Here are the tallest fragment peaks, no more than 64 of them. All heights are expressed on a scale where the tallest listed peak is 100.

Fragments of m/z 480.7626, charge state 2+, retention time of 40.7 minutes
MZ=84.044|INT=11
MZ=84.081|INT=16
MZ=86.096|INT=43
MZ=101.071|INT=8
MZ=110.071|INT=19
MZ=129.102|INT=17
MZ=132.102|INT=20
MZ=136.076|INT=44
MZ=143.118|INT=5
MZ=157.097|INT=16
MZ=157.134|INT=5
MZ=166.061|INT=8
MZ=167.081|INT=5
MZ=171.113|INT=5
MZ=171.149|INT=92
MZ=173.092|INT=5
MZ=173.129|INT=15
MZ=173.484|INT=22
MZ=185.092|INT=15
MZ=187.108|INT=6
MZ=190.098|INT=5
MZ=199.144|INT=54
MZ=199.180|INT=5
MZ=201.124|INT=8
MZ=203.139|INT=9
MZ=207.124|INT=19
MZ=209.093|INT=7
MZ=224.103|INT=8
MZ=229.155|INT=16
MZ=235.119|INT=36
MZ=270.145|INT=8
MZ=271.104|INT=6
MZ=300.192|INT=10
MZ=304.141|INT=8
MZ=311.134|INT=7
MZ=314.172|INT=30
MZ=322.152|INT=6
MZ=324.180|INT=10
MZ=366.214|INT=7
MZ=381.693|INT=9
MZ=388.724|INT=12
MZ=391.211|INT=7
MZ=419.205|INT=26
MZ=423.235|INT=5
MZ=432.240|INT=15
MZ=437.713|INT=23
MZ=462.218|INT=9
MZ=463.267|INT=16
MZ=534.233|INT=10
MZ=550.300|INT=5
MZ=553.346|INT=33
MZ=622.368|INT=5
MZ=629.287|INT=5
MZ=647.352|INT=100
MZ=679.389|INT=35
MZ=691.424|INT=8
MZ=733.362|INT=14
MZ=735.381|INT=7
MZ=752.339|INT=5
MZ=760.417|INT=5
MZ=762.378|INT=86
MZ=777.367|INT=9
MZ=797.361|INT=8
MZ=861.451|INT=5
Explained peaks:
m/z 132.102: y1 +L
m/z 229.155: y2 +P
m/z 366.214: y3 +H
m/z 463.267: y4 +P
m/z 550.300: y5 +S
m/z 647.352: y6 +P
m/z 324.180: y6++
m/z 762.378: y7 +D
m/z 381.693: y7++
m/z 861.451: y8 +V
m/z 199.144: b2 +VV
m/z 314.172: b3 +D
m/z 171.149: a2
m/z 157.097: internal-PS-CO
m/z 167.081: internal-PS-H2O
m/z 185.092: internal-PS
m/z 207.124: internal-PH-CO
m/z 235.119: internal-PH
m/z 304.141: internal-SPH-H2O
m/z 322.152: internal-SPH
m/z 419.205: internal-PSPH
m/z 86.096: immonium L/I
m/z 110.071: immonium H
Peptide call: VVDPSPHPL
Conf.: confident
Close rivals: none close
Modified residues: none; Elemental formula: C44H69N11O13; Matched intensity: 58%; Protein's organism: Homo sapiens; Neutral mass: 959.511 Da; Order not fixed by the main ion series: none

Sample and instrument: The sample under study is from Homo sapiens. Conditions of this sample: run type: fraction series; strain: SK-N-MC expressing HLA-A*02:01; material: cells; health: Ewing sarcoma; treatment: interferon gamma; dose: 100 IU/mL; time: 24 h; extract: HLA class I peptides (bb7.2 immunoprecipitation); fraction: 1. Digestion protocol: none (no protease). Fragmentation was carried out by HCD, with Orbitrap Fusion as the instrument.